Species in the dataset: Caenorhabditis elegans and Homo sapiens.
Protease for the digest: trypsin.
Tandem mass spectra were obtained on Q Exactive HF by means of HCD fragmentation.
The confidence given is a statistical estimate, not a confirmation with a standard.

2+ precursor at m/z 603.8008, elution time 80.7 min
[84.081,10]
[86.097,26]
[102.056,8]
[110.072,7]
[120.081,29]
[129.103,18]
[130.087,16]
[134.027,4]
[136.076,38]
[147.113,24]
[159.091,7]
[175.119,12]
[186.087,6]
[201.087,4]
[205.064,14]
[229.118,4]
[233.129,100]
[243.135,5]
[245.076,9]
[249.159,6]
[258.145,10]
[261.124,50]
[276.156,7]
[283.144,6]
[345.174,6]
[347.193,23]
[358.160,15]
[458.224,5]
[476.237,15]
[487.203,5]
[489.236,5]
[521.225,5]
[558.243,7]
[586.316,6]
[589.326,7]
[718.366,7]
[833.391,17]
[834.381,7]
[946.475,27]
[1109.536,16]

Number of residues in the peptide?
Number of residues: 10.

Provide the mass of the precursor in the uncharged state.
Computed: 1205.587 Da. Method: (m/z − 1.00728) × 2.

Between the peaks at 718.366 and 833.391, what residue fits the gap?
Gap 115.025: aspartate (D), residue mass 115.027.

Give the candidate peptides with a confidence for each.
PYLDEIEAEK [near certain]

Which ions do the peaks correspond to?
{"immonium K-NH3": 84.081, "immonium L/I": 86.097, "immonium E": 102.056, "y1-H2O+": 129.103, "y1-NH3+": 130.087, "immonium Y": 136.076, "y1+": 147.113, "int. EA": 201.087, "int. LD": 229.118, "a2+": 233.129, "int. EI": 243.135, "int. DE": 245.076, "y2-H2O+": 258.145, "b2+": 261.124, "y2+": 276.156, "y3+": 347.193, "int. LDE": 358.160, "y4-H2O+": 458.224, "y4+": 476.237, "int. DEIE": 487.203, "b4+": 489.236, "int. YLDE": 521.225, "y5+": 589.326, "y6+": 718.366, "y7+": 833.391, "y8+": 946.475, "y9+": 1109.536}

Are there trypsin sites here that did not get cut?
Zero missed sites.

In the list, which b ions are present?
b2 and b4.

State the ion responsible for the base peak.
What appears at m/z 233.129 is a2+, namely the first 2 residues (PY), charge 1+, minus CO.

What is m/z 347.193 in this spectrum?
It is y3+ at m/z 347.193: the last 3 residues (AEK), charge 1+.